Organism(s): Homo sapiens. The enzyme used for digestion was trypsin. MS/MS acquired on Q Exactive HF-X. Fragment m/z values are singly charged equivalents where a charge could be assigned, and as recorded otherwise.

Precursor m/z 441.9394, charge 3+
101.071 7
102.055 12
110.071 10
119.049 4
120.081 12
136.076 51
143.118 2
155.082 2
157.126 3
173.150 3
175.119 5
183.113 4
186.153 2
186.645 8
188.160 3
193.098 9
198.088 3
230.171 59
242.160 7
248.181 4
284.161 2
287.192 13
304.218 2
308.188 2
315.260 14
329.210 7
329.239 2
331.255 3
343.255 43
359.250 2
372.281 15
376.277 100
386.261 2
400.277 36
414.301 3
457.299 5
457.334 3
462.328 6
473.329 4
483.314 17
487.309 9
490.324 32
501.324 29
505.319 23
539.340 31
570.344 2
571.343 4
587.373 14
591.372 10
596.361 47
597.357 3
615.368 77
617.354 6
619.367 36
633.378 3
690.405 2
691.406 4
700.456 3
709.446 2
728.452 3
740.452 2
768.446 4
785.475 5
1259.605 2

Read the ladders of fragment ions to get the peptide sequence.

The neutral mass is 1322.796 Da for the 3+ precursor at m/z 441.9394.

The y series goes from the C-terminus, and its starting value is water plus a proton (19.018):
y1 376.277: +357.259 = K(+229.16)
y2 539.340: +163.063 = Y
y3 596.361: +57.021 = G
y4 709.446: +113.085 = L/I
From the end of the y ladder to the whole peptide (MH+): 614.36 = a gap, not read here

b ladder, read from the N-terminal end, beginning with a proton (1.007):
b1 287.192: +286.185 = G with the terminal +229.16
b2 400.277: +113.085 = L/I
b3 501.324: +101.047 = T
b4 615.368: +114.044 = N
b5 728.452: +113.084 = L/I
b6 785.475: +57.023 = G
Last b ion to MH+ minus water: 520.32 = maybe K(+229.16) + Y; order not shown

Answer: the peptide is [+229.1629]-GITNLGYK[+229.1629], with calculated mass 1322.796 Da. These steps cannot tell L from I.

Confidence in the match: 99%
Assignments:
  136.08 Imm-Y
  230.17 intact tag
  287.19 b1+
  359.25 y1-NH3+
  372.28 a2+
  376.28 y1+
  400.28 b2+
  473.33 a3+
  483.31 b3-H2O+
  501.32 b3+
  539.34 y2+
  587.37 a4+
  596.36 y3+
  597.36 b4-H2O+
  615.37 b4+
  700.46 a5+
  709.45 y4+
  728.45 b5+
  768.45 b6-NH3+
  785.48 b6+